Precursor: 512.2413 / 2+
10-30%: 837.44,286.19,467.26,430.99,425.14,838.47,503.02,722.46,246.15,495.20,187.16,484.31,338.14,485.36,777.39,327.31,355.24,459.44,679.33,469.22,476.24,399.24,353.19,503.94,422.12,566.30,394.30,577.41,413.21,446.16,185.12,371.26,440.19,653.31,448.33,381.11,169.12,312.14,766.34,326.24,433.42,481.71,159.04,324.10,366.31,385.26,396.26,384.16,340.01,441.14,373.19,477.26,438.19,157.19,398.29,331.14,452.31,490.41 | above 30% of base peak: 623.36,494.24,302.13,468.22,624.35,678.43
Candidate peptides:
  ADDVGVEYR	almost certain, 99%
Modified residues: none | Precursor mass error: +1.1 ppm | Intensity explained: 30% | Bonds covered: 6 of 8 | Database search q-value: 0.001 | Peptide ends: one end was not made by the enzyme | Residues the ladder does not order: A1-D2, Y8-R9
Explained peaks:
y2	338.14
y3	467.26
y4	566.30
y5	623.36
y6	722.46
y7	837.44
b2	187.16
b3	302.13
y1-H2O	157.19
b2-H2O	169.12
b5-H2O	440.19
a2	159.04
y5 isotope	624.35

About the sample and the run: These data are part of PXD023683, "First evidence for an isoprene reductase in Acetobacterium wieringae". Conditions of this sample: organism: enrichment culture (Acetobacterium wieringae and Comamonas sp.); material: cells; medium: H2/bicarbonate minimal medium; treatment: isoprene; time: 10 days. The protease here was trypsin. MS instrument: Orbitrap Fusion Lumos | fragmentation: HCD. MS2 resolution: low (0.5 m/z tolerance).